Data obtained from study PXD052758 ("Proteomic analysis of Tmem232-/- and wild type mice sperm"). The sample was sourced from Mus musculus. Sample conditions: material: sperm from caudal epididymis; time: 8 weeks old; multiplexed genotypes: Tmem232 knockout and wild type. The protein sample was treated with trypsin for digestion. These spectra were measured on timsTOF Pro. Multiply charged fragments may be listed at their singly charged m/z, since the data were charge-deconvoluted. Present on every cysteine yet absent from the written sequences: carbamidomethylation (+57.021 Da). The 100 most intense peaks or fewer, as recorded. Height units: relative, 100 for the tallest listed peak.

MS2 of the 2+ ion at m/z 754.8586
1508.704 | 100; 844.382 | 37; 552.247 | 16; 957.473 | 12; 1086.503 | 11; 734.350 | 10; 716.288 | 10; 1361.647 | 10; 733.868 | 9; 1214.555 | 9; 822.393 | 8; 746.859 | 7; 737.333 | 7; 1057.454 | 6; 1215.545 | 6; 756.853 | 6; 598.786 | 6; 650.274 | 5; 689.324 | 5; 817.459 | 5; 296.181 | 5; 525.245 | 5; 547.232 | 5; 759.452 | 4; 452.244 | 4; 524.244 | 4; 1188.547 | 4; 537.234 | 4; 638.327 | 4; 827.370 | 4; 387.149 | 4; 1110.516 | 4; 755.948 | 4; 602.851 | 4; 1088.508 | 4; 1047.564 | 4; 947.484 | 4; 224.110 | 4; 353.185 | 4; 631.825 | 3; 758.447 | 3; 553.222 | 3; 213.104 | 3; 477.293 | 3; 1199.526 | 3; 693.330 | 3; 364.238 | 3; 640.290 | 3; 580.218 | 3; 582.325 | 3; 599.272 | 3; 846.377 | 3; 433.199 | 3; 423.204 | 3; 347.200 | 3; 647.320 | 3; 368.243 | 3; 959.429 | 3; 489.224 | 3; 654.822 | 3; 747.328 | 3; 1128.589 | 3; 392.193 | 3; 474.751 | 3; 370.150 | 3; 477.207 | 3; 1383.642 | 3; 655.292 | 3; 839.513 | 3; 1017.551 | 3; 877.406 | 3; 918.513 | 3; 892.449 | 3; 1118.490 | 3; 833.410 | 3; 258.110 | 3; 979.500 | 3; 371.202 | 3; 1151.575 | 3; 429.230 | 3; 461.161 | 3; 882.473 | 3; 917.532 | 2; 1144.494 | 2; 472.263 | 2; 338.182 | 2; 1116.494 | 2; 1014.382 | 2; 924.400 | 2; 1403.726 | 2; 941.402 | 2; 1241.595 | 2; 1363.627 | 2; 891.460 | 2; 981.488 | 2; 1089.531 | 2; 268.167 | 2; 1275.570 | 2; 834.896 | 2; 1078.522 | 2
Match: FFQELPASDSAFK + a sodium ion in place of a proton (+21.982 Da) (site open), 0.90
From protein: Pyridoxal-dependent decarboxylase domain-containing protein 1 (Pdxdc1, Q99K01) | Location: 394-406
Annotation: parent+ (1508.704); y8+ (844.382); b4+ (552.247); y9+ (957.473); y10+ (1086.503); y12+ (1361.647); y11+ (1214.555); b9+ (1057.454); y11-H2O++ (598.786); y4+ (452.244); y8-NH3+ (827.370); y11-NH3++ (599.272); b3+ (423.204); b5-H2O+ (647.320); y7+ (747.328); b7+ (833.410); b10+ (1144.494); a10+ (1116.494)